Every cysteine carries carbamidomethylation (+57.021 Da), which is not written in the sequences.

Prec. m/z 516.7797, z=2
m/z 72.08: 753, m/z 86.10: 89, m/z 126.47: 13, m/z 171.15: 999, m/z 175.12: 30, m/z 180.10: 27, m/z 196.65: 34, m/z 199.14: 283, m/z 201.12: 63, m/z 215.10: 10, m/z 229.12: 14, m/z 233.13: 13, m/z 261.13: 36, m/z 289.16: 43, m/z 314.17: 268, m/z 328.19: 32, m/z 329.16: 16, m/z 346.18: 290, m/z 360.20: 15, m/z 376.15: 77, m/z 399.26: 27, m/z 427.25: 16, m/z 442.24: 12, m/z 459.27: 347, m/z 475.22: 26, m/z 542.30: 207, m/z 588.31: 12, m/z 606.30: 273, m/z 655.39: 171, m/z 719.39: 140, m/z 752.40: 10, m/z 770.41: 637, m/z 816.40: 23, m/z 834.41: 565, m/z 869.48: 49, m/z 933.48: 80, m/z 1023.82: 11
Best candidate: VVDLM[Oxidation]LGGGR
Estimated confidence: confident, 99%
Modifications: oxidation on M5
Precursor error: +1.4 ppm
Explained intensity: 98%
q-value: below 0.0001
Protein: Alkaline phosphatase (SMACR_01952, A0A8S8ZLL2)
Location: 233-242
Species: Sordaria macrospora
Observed mass: 1031.545 Da
Stretches of unproven order: none
Annotation: V immonium at 72.08, L/I immonium at 86.10, a2 at 171.15, y1 at 175.12, b2 at 199.14, int DL-CO at 201.12, int VD at 215.10, int DL at 229.12, int LM[Oxidation]-CO at 233.13, int LM[Oxidation] at 261.13, y3 at 289.16, b3 at 314.17, int VDL at 328.19, y4-NH3 at 329.16, y4 at 346.18, y7^2 at 360.20, int DLM[Oxidation] at 376.15, a4 at 399.26, b4 at 427.25, y5-NH3 at 442.24, y5 at 459.27, int VDLM[Oxidation] at 475.22, y6-CH4SO at 542.30, y6 at 606.30, y7-CH4SO at 655.39, y7 at 719.39, y8-CH4SO at 770.41, y8-H2O at 816.40, y8 at 834.41, y9-CH4SO at 869.48, y9 at 933.48

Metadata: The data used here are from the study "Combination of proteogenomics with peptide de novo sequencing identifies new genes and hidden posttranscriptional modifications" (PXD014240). Derived from Sordaria macrospora. The sample: strain: R19027 (wild type); genotype: wild type; genome: PRJNA391581; material: mycelium; time: 7 days; medium: BMM liquid medium; method: trypsin digestion, pH 8. Proteins were subjected to digestion with trypsin.